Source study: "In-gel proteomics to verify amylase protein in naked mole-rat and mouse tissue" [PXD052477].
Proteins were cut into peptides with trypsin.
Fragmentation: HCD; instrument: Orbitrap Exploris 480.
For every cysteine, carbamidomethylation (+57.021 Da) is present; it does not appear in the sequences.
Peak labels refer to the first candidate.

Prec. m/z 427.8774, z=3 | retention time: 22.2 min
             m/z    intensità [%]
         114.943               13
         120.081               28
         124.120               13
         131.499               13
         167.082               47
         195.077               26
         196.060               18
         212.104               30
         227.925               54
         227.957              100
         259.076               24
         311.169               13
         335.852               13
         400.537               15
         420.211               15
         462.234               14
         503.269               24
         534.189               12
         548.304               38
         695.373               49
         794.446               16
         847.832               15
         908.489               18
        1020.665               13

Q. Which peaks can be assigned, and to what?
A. imm(F) at 120.081, b2-H2O at 259.076, internal PNV at 311.169, y9³⁺ at 335.852, internal FGKE at 462.234, y9²⁺ at 503.269, y5 at 548.304, y6 at 695.373, y7 at 794.446, y8 at 908.489

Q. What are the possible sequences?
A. EM(ox)PNVFGKESK (confident, 99%)